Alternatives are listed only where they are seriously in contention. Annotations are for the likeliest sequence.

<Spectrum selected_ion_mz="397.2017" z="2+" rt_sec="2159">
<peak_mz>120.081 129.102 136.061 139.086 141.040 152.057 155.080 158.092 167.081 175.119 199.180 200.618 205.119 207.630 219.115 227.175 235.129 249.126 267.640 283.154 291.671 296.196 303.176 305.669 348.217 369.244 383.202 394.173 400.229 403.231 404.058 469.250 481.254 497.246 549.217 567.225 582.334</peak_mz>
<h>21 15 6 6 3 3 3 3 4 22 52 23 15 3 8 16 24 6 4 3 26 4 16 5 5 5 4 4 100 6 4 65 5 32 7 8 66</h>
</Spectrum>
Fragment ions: 175.119 is y1, 303.176 is y3, 400.229 is y4, 200.618 is y4(2+), 567.225 is y5, 227.175 is b2, 394.173 is b3, 158.092 is y1-17, 383.202 is y4-17, 469.250 is y5-98, 549.217 is y5-18, 235.129 is y5-98(2+), 582.334 is y6-98, 291.671 is y6-98(2+), 296.196 is b3-98, 199.180 is a2, 348.217 is precursor-98(2+), 155.080 is int PG
Match: LLS[Phospho]PGAR (confidence 0.99)
Elemental formula: C31H57N10O12P | Theoretical neutral mass: 792.3895 Da | Error: -0.8 ppm | Cleavages seen: 4 of 6 | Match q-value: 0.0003 | From protein: Catechol O-methyltransferase (COMT, P21964) | Species: Homo sapiens | Precursor neutral mass: 792.389 Da

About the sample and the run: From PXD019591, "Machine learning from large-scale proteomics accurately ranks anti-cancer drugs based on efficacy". The sample under study is from Homo sapiens. Recorded for this sample: material: cancer cell line. The proteins underwent trypsin digestion. The instrument was Q Exactive Plus.